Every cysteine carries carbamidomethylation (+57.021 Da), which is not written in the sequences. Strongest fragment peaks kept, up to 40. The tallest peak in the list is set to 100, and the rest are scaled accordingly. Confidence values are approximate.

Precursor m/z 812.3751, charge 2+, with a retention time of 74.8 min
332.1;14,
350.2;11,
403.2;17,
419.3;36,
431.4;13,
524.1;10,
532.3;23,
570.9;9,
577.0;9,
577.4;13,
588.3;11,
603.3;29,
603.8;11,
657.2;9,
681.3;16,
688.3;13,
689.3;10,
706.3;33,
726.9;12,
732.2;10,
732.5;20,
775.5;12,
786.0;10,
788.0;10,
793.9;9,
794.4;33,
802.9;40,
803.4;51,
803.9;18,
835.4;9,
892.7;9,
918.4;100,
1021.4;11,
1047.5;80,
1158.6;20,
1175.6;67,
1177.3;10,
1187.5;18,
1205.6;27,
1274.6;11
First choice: FDSVQEGEEAINSAK
ID confidence: confident
Also possible: nothing close
Formula: C68H106N18O28
Share of listed intensity explained: 72%
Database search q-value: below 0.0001
Protein match: Cyclic nucleotide-binding domain-containing protein (AB1Y20_019843, A0AB34JVM0)
Position in protein: 12-26
Species: Prymnesium parvum
Measured neutral mass: 1622.736 Da
Peak identities: b(3)-H2O at 332.1, b(3) at 350.2, y(4) at 419.3, b(4)-H2O or y(8)++ at 431.4, y(5) at 532.3, b(5) at 577.4, y(11)++ at 588.3, y(6) at 603.3, y(13)++ at 681.3, b(6)-H2O at 688.3, b(6) at 706.3, y(7) at 732.5, parent-H2O++ at 803.4, b(8) at 892.7, y(9) at 918.4, b(9) at 1021.4, y(10) at 1047.5, y(11)-NH3 at 1158.6, y(11) at 1175.6, b(11)-H2O at 1187.5, b(11) at 1205.6, y(12) at 1274.6

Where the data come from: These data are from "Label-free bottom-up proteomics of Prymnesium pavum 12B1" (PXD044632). The sample derives from Prymnesium parvum. Sample details: strain: 12B1; material: lyophilized cell pellet; extract: tryptic peptides (urea/SDS lysate). Enzyme: trypsin. Which instrument and fragmentation? Orbitrap Fusion and CID. The fragment scans are low resolution (about ±0.5 m/z).